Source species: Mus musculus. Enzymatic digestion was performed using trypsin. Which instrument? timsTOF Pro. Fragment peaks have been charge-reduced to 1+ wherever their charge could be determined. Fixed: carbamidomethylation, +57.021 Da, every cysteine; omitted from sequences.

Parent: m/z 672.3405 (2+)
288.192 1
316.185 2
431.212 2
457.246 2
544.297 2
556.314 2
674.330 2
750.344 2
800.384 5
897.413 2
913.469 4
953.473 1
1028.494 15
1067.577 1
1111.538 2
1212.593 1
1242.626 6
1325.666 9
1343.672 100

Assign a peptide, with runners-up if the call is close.
#1 TK(hib)DIEDVFYK | 90%

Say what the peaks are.
precursor 1343.67 | y8 1028.49 | y9 1242.63 | y6 800.38 | y7 913.47 | b4 544.30 | b2 316.19 | b3 431.21 | y4 556.31 | y3 457.25 | a2 288.19

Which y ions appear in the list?
y3, y4, y6, y7, y8 and y9.

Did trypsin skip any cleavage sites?
There are none.